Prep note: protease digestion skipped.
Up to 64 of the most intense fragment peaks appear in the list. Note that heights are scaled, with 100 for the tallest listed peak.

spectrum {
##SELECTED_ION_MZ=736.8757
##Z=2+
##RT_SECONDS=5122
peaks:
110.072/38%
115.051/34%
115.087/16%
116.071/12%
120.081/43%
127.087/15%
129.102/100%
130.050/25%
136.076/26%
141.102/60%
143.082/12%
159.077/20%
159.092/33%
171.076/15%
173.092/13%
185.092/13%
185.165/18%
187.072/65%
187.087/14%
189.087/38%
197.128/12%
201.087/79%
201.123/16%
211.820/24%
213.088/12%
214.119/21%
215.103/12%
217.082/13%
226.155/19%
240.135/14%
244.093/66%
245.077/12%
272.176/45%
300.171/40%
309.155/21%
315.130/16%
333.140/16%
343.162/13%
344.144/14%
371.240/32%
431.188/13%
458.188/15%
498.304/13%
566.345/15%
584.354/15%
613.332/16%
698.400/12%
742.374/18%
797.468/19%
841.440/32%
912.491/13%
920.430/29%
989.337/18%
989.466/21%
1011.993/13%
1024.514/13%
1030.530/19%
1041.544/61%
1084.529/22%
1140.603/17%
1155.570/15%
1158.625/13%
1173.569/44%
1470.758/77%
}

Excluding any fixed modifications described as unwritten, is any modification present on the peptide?
The answer is no.

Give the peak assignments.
[(333.140, "y4"), (1173.569, "y12"), (300.171, "b2"), (584.354, "b5"), (698.400, "b6"), (797.468, "b7"), (912.491, "b8"), (1041.544, "b9"), (1140.603, "b10"), (201.087, "y2-H2O"), (315.130, "y4-H2O"), (1155.570, "y12-H2O"), (566.345, "b5-H2O"), (1024.514, "b9-NH3"), (272.176, "a2"), (214.119, "internal-VGG"), (244.093, "internal-GGE"), (343.162, "internal-EVGG"), (344.144, "internal-VDE"), (458.188, "internal-NVDE"), (159.092, "imm(W)")]

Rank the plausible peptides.
- LWGKVNVDEVGGEA	confident

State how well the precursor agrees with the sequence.
The error is +4.2 ppm, given a calculated m/z of 736.8726.

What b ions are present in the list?
b2, b5, b6, b7, b8, b9 and b10.

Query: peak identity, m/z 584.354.
mz=584.354; ion=b5; description=the first 5 residues (LWGKV), charge 1+